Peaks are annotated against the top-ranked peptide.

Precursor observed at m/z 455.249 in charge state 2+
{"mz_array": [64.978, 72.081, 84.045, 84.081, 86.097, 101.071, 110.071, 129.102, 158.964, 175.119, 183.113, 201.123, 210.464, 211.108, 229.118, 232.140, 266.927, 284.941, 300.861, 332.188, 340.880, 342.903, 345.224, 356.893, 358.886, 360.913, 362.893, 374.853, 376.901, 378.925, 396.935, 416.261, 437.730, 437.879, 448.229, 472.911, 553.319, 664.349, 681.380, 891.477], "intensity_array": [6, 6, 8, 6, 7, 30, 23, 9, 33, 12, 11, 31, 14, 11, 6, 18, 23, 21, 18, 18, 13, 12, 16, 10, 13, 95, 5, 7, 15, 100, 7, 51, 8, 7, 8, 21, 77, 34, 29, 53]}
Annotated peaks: 175.12 [y_1+ +R], 232.14 [y_2+ +G], 345.22 [y_3+ +I], 416.26 [y_4+ +A], 553.32 [y_5+ +H], 681.38 [y_6+ +Q], 229.12 [b_2+ +EV], 664.35 [y_6-NH3+], 211.11 [b_2-H2O+], 201.12 [a_2+], 72.08 [immonium V], 84.05 [immonium E-H2O], 86.10 [immonium L/I], 101.07 [immonium Q], 110.07 [immonium H]
Candidate: EVQHAIGR (confidence 0.99)
Theoretical neutral mass: 908.4828 Da
Protein: HTH marR-type domain-containing protein (NVIE_020510, A0A060HS29)
Position in protein: 166-173
Neutral mass: 908.483 Da
Residues whose order the peaks leave open: E1-V2

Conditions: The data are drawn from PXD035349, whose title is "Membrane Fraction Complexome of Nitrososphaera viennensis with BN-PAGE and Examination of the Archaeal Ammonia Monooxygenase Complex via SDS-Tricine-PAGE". The biological material was derived from Nitrososphaera viennensis EN76. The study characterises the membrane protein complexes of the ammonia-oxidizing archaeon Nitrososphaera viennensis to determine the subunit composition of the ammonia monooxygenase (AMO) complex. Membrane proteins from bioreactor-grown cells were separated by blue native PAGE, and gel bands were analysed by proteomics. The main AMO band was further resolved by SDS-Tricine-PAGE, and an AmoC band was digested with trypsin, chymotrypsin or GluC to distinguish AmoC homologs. Sample conditions: strain: EN76; material: membrane fraction; medium: freshwater medium with ammonium chloride and pyruvate; setting: continuous bioreactor culture; extract: n-dodecyl-beta-D-maltoside solubilised membrane proteins, gel bands. Digestion of the proteins employed trypsin. Acquired on Q Exactive HF. Fragment m/z values are singly charged equivalents where a charge could be assigned, and as recorded otherwise.